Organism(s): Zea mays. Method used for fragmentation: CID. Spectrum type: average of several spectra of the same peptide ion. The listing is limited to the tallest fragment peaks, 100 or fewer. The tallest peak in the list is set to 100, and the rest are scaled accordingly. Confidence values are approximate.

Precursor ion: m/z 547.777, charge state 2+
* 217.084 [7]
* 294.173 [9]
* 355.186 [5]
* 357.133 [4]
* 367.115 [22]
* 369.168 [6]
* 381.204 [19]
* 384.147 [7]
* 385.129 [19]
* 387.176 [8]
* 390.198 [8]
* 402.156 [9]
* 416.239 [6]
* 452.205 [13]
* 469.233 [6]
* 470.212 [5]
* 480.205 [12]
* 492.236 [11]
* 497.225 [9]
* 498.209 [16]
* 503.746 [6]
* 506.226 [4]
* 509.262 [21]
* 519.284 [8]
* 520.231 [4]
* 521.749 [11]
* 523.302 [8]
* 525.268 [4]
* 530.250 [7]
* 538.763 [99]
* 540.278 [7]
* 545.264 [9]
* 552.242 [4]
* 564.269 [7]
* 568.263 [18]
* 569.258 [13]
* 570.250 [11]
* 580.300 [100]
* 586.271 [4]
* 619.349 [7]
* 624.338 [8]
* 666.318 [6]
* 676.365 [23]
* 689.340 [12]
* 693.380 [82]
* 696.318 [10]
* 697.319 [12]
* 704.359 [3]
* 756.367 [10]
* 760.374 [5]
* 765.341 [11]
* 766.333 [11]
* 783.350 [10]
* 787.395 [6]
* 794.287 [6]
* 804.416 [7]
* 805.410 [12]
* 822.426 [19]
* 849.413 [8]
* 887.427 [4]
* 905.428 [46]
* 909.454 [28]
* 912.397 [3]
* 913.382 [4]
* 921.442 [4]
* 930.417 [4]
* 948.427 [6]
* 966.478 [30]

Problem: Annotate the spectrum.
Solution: 294.17 = y2, 381.20 = y3, 384.15 = b4-H2O, 385.13 = b4-NH3, 387.18 = internal-GSEL, 402.16 = b4, 492.24 = y4-NH3, 497.23 = b5-H2O, 498.21 = b5-NH3, 509.26 = y4, 538.76 = prec-H2O++, 568.26 = b6-H2O, 569.26 = b6-NH3, 580.30 = y5, 586.27 = b6, 676.37 = y6-NH3, 693.38 = y6, 696.32 = b7-H2O, 783.35 = b8-H2O, 804.42 = y7-H2O, 805.41 = y7-NH3, 822.43 = y7, 909.45 = y8, 930.42 = b9-H2O, 948.43 = b9, 966.48 = y9

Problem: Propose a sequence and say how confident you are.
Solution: QGSELAQSFK
ID confidence: 0.99
Alternatives: none close

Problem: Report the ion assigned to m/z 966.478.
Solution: You are looking at y9 at m/z 966.478, which corresponds to the last 9 residues (GSELAQSFK), charge 1+.